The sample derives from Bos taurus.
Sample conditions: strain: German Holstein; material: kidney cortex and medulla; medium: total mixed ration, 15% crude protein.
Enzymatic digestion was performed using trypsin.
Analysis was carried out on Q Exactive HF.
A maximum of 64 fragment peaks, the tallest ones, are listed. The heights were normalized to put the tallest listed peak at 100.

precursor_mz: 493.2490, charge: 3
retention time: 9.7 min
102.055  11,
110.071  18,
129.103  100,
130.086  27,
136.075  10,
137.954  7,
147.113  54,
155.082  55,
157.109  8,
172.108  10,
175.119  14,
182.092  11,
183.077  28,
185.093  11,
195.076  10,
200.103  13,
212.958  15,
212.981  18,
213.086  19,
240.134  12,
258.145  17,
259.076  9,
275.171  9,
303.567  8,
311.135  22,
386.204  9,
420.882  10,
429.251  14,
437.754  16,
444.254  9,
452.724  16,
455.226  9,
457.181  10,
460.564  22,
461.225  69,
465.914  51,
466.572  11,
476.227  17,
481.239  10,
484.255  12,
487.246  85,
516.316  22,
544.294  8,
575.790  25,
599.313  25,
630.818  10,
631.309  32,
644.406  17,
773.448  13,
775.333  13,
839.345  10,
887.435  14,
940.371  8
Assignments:
* 147.113 = y1
* 275.171 = y2
* 516.316 = y4
* 644.406 = y5
* 773.448 = y6
* 437.754 = y7^2+
* 575.790 = y9^2+
* 200.103 = b2
* 129.103 = y1-18
* 130.086 = y1-17
* 258.145 = y2-17
* 386.204 = y3-17
* 630.818 = y10-18^2+
* 631.309 = y10-17^2+
* 182.092 = b2-18
* 183.077 = b2-17
* 311.135 = b3-17
* 457.181 = b4-18
* 172.108 = a2
* 487.246 = parent-18^3+
* 102.055 = immonium E
Likeliest peptide: QAQM(+15.99)ETEKLQQK - 99%
Chemical formula: C60H104N18O23S
Calculated monoisotopic mass: 1476.7242 Da
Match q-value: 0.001
Organism: Bos taurus